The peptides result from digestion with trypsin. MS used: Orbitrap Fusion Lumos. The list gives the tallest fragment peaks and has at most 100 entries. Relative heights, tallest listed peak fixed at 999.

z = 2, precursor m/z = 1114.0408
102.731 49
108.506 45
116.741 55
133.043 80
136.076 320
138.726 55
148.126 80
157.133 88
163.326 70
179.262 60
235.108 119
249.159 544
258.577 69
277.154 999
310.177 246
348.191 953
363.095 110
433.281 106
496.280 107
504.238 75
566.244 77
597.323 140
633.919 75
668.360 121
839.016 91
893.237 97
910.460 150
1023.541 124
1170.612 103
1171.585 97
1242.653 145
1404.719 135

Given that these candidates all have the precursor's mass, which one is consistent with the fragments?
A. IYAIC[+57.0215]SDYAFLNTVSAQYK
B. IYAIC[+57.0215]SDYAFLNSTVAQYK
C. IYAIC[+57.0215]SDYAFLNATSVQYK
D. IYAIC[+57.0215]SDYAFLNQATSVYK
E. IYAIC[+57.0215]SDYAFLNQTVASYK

Candidate D.

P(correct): 99%
Fragment matches: 277.154 [b2] | 348.191 [b3] | 249.159 [a2] | 136.076 [imm. Y] | 310.177 [y2] | 910.460 [y8] | 597.323 [y5] | 1404.719 [y12] | 1023.541 [y9] | 668.360 [y6] | 235.108 [int(YA)] | 363.095 [int(C[+57.0215]SD)] | 496.280 [y4] | 1170.612 [y10] | 133.043 [imm. C(cam)]